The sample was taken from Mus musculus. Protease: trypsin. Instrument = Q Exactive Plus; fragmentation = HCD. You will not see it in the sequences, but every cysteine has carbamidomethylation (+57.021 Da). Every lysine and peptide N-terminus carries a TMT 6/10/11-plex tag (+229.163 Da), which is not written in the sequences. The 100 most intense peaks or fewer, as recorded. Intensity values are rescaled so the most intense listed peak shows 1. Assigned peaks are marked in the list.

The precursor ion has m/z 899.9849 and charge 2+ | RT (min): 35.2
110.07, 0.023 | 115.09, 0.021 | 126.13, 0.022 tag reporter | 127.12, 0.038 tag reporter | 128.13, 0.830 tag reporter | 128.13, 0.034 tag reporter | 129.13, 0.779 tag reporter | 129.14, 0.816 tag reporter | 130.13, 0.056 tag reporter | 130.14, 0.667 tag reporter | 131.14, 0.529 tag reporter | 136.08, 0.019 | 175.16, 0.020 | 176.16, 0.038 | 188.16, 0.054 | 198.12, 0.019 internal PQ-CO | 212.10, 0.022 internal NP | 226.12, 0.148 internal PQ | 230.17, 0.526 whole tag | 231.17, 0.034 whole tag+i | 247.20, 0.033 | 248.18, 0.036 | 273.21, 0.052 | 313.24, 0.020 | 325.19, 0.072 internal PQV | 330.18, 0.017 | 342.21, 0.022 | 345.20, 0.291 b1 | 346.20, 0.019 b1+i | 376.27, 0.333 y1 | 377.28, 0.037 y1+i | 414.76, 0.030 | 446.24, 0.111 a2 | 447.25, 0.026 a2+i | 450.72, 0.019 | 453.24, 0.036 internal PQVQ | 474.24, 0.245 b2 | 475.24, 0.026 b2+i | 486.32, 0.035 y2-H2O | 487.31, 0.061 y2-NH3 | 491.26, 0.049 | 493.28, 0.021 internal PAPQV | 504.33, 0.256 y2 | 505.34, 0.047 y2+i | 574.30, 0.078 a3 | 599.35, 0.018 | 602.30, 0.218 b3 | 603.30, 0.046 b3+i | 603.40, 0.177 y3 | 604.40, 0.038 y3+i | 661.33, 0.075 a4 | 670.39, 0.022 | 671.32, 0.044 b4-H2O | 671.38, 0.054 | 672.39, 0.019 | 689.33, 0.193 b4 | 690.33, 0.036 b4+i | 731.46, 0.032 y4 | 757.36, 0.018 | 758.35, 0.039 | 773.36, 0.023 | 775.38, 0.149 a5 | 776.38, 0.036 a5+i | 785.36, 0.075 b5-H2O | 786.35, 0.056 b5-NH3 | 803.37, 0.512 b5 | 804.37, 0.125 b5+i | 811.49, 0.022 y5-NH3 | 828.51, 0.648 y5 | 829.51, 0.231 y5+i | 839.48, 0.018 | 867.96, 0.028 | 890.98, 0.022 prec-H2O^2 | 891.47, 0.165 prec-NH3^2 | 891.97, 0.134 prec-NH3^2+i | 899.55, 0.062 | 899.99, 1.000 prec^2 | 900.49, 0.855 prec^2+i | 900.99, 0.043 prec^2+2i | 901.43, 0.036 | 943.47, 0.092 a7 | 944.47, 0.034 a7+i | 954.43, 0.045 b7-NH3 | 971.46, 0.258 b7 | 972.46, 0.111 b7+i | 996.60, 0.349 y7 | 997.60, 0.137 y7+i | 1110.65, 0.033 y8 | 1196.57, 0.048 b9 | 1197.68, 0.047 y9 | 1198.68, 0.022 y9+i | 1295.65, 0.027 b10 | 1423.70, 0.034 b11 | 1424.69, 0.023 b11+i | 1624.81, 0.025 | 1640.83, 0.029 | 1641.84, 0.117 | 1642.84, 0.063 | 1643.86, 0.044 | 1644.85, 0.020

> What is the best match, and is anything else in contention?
{"DEQSNPAPQVQK": 0.99}

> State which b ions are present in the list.
b1, b2, b3, b4, b5, b7, b9, b10 and b11.

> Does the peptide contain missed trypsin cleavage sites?
No missed cleavages.